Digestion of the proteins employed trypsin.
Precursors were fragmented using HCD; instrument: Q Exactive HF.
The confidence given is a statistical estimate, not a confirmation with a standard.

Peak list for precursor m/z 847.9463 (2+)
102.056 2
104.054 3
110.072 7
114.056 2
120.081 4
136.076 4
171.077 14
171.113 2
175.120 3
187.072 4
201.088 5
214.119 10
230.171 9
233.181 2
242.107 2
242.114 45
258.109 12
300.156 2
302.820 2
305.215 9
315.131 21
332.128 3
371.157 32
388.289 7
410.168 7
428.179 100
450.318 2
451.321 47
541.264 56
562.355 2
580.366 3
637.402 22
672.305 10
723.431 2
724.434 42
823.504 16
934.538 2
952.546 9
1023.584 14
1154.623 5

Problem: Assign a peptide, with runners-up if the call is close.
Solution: (+42.01)-AGAEGLMAEVSWK(+304.21) (prob. 99%)

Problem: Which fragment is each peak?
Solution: 102.056 is immonium E | 104.054 is immonium M | 114.056 is b1 | 171.077 is b2 | 171.113 is int(GL) | 187.072 is int(EG) | 201.088 is int(AE) | 214.119 is a3 | 242.114 is b3 | 258.109 is int(GAE) | 300.156 is int(EGL) | 305.215 is intact tag | 315.131 is int(GAEG) | 332.128 is int(MAE) | 371.157 is b4 | 410.168 is b5-H2O | 428.179 is b5 | 451.321 is y1 | 541.264 is b6 | 637.402 is y2 | 672.305 is b7 | 724.434 is y3 | 823.504 is y4 | 934.538 is y5-H2O | 952.546 is y5 | 1023.584 is y6 | 1154.623 is y7

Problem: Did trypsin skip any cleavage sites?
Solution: None.

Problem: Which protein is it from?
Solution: Phosphorylase b kinase regulatory subunit (Phkb, A0AAQ4VMQ4), residues 2 to 14.